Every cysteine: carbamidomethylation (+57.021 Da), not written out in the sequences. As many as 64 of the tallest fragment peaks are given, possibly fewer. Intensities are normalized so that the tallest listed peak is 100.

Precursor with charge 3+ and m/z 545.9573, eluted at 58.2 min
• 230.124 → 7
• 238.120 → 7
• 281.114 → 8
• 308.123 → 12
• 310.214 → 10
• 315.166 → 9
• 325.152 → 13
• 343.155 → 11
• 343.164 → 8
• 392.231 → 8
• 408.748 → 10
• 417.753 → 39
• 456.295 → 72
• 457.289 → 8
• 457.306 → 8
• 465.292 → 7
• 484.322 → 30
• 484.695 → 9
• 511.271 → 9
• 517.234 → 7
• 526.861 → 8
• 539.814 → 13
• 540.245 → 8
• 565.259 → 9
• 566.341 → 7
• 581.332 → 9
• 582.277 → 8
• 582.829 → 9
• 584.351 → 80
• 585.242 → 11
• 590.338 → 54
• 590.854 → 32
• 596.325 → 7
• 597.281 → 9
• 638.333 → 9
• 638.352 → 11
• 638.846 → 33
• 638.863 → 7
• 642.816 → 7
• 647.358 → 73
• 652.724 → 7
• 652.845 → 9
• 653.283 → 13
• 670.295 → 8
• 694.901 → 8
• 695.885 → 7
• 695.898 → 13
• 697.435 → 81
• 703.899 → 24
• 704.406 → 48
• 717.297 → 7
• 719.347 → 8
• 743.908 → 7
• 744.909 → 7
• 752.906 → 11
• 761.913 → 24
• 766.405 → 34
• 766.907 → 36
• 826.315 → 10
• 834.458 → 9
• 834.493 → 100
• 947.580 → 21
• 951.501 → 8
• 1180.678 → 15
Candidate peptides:
#1 NDLNTMIHLQPAIR (99%)
Mods: none; Precursor mass error: -3.8 ppm; Bonds covered: 9 of 13; Precursor neutral mass: 1634.850 Da; Order not fixed by the main ion series: N1-D2, P11-R14
Peak labels: [(315.166, "a3"), (325.152, "b3-H2O"), (343.164, "b3"), (417.753, "y7 2+"), (456.295, "y4"), (539.814, "y9 2+"), (540.245, "b5-H2O"), (581.332, "y10-H2O 2+"), (582.277, "b10-NH3 2+"), (584.351, "y5"), (590.338, "y10 2+"), (638.352, "y11-H2O 2+"), (638.846, "y11-NH3 2+"), (647.358, "y11 2+"), (694.901, "y12-H2O 2+"), (697.435, "y6"), (703.899, "y12 2+"), (752.906, "y13-NH3 2+"), (834.493, "y7"), (947.580, "y8")]

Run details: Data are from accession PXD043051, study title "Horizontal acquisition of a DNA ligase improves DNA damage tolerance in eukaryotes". The sample was taken from Adineta vaga. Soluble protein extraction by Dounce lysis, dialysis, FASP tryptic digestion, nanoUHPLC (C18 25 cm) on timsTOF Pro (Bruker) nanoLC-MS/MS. Proteolysis was carried out with trypsin. Measured on timsTOF Pro.